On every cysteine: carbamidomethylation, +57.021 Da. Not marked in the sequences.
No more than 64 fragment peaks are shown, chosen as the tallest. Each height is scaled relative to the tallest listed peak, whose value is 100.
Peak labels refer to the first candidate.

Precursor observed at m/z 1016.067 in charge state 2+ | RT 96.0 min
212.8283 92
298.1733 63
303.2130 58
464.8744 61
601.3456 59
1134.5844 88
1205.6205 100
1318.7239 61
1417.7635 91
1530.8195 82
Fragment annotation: 303.2130: y2 | 1134.5844: y10 | 1205.6205: y11 | 1417.7635: y13 | 298.1733: b3-H2O
Top hit: TTLGQLVLAANSYVAPEKR
Assignment confidence: good
Molecular formula: C90H151N25O28; Theoretical neutral mass: 2030.1160 Da; Bonds covered: 4 of 18

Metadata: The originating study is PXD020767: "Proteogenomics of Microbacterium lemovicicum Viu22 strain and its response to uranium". The sample under study is from Microbacterium sp. LEw-1055. Experimental condition: strain: Viu22. Enzyme: trypsin. The peptides were measured on Q Exactive HF.